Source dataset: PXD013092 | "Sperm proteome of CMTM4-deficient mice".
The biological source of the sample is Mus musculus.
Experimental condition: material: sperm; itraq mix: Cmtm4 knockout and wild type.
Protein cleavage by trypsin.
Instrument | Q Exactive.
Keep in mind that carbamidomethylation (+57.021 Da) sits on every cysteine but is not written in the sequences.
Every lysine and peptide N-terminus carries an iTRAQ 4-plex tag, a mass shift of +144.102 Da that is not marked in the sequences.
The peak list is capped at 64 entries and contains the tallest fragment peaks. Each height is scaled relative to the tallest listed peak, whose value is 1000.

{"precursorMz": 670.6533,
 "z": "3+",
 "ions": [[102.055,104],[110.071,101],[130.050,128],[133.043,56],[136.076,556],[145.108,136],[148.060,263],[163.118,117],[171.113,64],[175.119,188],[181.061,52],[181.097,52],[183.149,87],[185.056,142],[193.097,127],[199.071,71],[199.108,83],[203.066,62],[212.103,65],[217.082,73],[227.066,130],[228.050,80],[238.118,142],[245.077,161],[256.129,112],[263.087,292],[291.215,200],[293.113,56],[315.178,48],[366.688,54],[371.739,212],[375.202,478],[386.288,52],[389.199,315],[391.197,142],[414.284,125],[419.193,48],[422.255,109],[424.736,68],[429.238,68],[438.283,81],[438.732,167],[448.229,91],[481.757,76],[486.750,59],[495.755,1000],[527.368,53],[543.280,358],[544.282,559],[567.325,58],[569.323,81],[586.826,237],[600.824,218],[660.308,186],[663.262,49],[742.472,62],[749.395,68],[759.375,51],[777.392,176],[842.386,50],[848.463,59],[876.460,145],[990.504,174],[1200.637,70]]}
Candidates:
1) FHNPHVNPLPTGYEDE	99%
Matched intensity: 63%; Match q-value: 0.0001; Protein: Cytochrome c oxidase subunit 6A1, mitochondrial (Cox6a1, P43024); Protein's organism: Mus musculus; Specificity: one end was not made by the enzyme; Residues whose order the peaks leave open: F1-H2, P4-H5, P10-E14
Matched peaks:
148.060: y1
263.087: y2
429.238: b2
543.280: b3
777.392: b5
389.199: b5++
876.460: b6
438.732: b6++
990.504: b7
495.755: b7++
544.282: b8++
1200.637: b9
600.824: b9++
130.050: y1-H2O
245.077: y2-H2O
759.375: b5-H2O
486.750: b7-H2O++
749.395: a5
848.463: a6
171.113: internal PT-CO
181.097: internal PT-H2O
199.108: internal PT
212.103: internal NP
238.118: internal PTG-H2O
256.129: internal PTG
293.113: internal YE
419.193: internal PTGY
448.229: internal NPHV
663.262: internal PTGYED
102.055: imm E
110.071: imm H
136.076: imm Y
145.108: intact tag